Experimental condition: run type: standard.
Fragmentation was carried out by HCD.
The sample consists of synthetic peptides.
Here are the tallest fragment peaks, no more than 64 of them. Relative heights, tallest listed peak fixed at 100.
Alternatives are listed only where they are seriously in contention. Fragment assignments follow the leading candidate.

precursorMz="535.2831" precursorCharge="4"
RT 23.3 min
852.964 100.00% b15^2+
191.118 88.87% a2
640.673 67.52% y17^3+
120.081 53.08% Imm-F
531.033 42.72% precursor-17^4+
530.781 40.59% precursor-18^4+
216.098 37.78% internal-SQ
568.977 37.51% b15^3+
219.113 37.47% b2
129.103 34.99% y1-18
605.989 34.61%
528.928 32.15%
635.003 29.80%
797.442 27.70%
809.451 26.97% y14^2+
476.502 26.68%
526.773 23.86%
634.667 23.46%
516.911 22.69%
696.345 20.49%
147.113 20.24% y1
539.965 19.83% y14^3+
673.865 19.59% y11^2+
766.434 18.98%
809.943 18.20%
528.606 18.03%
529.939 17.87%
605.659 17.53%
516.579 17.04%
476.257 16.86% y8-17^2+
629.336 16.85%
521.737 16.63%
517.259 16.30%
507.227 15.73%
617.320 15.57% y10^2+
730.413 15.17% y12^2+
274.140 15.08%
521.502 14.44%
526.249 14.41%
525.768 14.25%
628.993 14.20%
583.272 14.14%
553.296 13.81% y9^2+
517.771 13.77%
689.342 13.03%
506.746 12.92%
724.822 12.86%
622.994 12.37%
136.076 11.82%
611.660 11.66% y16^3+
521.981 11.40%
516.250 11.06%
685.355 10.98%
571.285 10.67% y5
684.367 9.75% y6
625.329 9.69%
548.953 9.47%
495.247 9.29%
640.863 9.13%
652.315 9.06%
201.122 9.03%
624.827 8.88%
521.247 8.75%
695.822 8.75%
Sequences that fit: {"AFSQSSALIQHQRIHTGEK": "99%"}
Formula: C92H148N30O29; Monoisotopic mass: 2137.1028 Da; Share of listed intensity explained: 51%; Backbone bonds with an ion: 11 of 18; Neutral mass: 2137.103 Da; Order taken from the database: A1-F2, Q4-S5, S6-A7, H11-R13, T16-E18